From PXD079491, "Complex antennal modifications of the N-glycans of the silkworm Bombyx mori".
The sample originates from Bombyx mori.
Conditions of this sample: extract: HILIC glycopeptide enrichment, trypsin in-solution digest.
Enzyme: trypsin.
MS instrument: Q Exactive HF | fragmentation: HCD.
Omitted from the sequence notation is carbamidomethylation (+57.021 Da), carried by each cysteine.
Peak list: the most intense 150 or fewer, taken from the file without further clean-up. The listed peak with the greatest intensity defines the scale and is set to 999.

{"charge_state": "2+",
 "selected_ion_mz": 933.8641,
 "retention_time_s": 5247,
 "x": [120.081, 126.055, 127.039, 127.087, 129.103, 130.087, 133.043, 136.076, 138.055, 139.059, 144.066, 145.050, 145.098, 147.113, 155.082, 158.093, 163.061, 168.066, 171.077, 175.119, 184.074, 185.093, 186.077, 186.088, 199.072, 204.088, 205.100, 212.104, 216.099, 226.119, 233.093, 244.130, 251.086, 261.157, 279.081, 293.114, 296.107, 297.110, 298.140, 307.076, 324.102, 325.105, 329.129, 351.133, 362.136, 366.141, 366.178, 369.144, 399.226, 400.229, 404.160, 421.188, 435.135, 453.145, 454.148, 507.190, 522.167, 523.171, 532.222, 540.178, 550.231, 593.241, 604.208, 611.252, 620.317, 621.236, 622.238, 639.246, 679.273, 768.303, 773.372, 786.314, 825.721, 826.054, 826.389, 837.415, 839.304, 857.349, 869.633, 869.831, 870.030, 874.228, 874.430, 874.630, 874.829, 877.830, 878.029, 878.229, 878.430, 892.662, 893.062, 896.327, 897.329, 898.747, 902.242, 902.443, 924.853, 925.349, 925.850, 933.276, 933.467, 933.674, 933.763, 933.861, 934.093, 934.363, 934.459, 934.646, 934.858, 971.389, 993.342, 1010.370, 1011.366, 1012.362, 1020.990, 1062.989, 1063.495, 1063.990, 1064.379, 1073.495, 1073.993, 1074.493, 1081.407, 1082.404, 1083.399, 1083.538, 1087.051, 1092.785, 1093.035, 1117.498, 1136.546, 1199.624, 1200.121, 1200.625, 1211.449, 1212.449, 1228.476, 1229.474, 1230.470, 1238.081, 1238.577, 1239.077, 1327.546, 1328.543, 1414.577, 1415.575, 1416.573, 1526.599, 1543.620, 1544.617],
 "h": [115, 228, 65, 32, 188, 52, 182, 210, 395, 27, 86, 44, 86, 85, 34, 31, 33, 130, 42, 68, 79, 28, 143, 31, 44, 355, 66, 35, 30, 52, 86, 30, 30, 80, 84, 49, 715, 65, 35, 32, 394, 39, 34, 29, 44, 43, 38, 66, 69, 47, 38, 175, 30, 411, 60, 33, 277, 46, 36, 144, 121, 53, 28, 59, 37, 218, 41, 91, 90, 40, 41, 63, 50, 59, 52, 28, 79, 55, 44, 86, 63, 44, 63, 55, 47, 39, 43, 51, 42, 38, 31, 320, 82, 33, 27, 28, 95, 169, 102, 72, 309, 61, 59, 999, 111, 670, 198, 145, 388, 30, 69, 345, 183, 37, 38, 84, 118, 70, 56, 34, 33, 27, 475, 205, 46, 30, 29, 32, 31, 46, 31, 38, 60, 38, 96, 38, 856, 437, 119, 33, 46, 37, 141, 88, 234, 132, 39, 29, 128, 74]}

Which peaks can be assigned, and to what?
147.113 = y1 +K, 261.157 = y2 +N, 421.188 = y3 +C, 550.231 = y4 +E, 679.273 = y5 +E, 839.304 = y6 +C, 896.327 = y7 +G, 1010.370 = y8 +N, 1081.407 = y9 +A, 1228.476 = y10 +F, 1327.546 = y11 +V, 1414.577 = y12 +S, 1543.620 = y13 +E, 324.102 = b2 +CY, 453.145 = b3 +E, 540.178 = b4 +S, 639.246 = b5 +V, 786.314 = b6 +F, 857.349 = b7 +A, 971.389 = b8 +N, 129.103 = y1-H2O, 130.087 = y1-NH3, 244.130 = y2-NH3, 404.160 = y3-NH3, 532.222 = y4-H2O, 993.342 = y8-NH3, 1064.379 = y9-NH3, 1211.449 = y10-NH3, 1526.599 = y13-NH3, 435.135 = b3-H2O, 522.167 = b4-H2O, 621.236 = b5-H2O, 768.303 = b6-H2O, 133.043 = a1, 296.107 = a2, 611.252 = a5, 924.853 = prec-H2O^2, 925.349 = prec-NH3^2, 933.861 = prec^2, 158.093 = internal AN-CO, 186.088 = internal AN, 293.114 = internal YE, 120.081 = imm(F), 136.076 = imm(Y), 297.110 = a2 13C, 325.105 = b2 13C, 454.148 = b3 13C, 523.171 = b4-H2O 13C, 622.238 = b5-H2O 13C, 897.329 = y7 13C, 925.850 = prec-NH3^2 13C, 934.363 = prec^2 13C, 934.858 = prec^2 13C2, 1011.366 = y8 13C, 1012.362 = y8 13C2, 1082.404 = y9 13C, 1083.399 = y9 13C2, 1212.449 = y10-NH3 13C, 1229.474 = y10 13C, 1230.470 = y10 13C2, 1328.543 = y11 13C, 1415.575 = y12 13C, 1416.573 = y12 13C2, 1544.617 = y13 13C

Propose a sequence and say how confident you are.
CYESVFANGCEECNK, firm, 99%

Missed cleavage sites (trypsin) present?
Missed cleavages: none.

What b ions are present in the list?
b2, b3, b4, b5, b6, b7 and b8.